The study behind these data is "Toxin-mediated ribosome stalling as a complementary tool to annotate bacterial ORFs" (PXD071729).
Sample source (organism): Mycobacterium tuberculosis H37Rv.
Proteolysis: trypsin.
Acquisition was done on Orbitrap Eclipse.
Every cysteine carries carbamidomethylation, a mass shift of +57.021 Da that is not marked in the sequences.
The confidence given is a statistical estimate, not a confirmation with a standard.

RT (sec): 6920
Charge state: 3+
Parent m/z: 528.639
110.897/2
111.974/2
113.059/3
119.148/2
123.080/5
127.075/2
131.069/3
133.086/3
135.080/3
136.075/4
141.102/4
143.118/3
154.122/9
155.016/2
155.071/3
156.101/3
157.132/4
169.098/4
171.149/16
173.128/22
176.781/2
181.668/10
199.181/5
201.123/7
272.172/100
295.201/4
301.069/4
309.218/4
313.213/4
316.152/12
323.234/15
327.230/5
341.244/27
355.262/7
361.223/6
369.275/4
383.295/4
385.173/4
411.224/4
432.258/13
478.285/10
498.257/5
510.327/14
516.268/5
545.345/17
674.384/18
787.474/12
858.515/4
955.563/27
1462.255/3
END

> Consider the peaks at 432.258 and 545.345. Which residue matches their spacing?
A gap of 113.087 fits leucine or isoleucine (L/I), residue mass 113.084.

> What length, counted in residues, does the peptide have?
The peptide has 15 residues.

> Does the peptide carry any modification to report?
No modification to report.

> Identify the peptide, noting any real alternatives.
SISDLIPAIELAVSR
Certainty: confident

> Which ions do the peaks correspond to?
[(173.128, "a2+"), (201.123, "b2+"), (316.152, "internal-ISD"), (361.223, "y3+"), (385.173, "b4-H2O+"), (411.224, "internal-PAIE"), (432.258, "y4+"), (478.285, "y9++"), (498.257, "b5-H2O+"), (516.268, "b5+"), (545.345, "y5+"), (674.384, "y6+"), (787.474, "y7+"), (858.515, "y8+"), (955.563, "y9+")]

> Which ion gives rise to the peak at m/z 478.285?
The signal at m/z 478.285 is annotated y9++: the last 9 residues (PAIELAVSR), charge 2+.

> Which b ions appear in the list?
b2 and b5.